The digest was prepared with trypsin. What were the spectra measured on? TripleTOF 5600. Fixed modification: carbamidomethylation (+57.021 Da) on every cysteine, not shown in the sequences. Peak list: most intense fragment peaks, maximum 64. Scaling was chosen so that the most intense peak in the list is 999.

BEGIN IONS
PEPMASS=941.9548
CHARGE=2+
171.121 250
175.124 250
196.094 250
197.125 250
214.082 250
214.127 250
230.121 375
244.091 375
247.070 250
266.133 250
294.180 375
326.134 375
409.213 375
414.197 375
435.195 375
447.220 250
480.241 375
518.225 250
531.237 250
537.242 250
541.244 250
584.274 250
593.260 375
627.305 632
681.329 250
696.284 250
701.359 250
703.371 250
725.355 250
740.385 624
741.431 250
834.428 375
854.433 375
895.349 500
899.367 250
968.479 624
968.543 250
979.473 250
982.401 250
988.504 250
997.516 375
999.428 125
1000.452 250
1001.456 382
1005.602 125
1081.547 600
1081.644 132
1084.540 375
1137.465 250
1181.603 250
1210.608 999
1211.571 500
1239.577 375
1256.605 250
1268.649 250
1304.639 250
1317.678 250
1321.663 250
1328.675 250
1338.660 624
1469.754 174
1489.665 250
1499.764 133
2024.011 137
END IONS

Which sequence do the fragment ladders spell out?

Precursor: m/z 941.9548; charge: 2+; neutral mass: 1881.895 Da.

The y series goes from the C-terminus, and its starting value is water plus a proton (19.018):
y2 294.180: +275.162 = a gap that could be F + K
y3 409.213: +115.033 = D
y4 480.241: +71.028 = A
y5 627.305: +147.064 = F
y6 740.385: +113.080 = L/I
y7 854.433: +114.048 = N
y8 968.479: +114.046 = N
y9 1081.547: +113.068 = L/I
y10 1210.608: +129.061 = E
y11 1338.660: +128.052 = Q
Last y ion to whole peptide (MH+): 544.24 = an unresolved gap

The b-ion series, read from the N-terminus, with a start of 1.007 (one proton):
b 414.197: +413.190 = an unresolved gap
b 1256.605: +842.408 = an unresolved gap

Joining the ladders at b 414.197 and y 1338.660: 131.05 = M

Result: [gap 413.190]MQELNNLFAD[gap 275.162], incomplete where a mass is shown. I and L are not distinguished.

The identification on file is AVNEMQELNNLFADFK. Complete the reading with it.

AVNE weighs 413.191, for the gap of 413.190.
FK weighs 275.163, for the gap of 275.162.
The peptide's calculated mass is 1881.893 Da.

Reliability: high
Fragment annotation: 294.180 -> y2+; 409.213 -> y3+; 414.197 -> b4+; 447.220 -> int LFAD; 480.241 -> y4+; 627.305 -> y5+; 740.385 -> y6+; 854.433 -> y7+; 968.479 -> y8+; 1081.547 -> y9+; 1210.608 -> y10+; 1239.577 -> b11-NH3+; 1256.605 -> b11+; 1321.663 -> y11-NH3+; 1338.660 -> y11+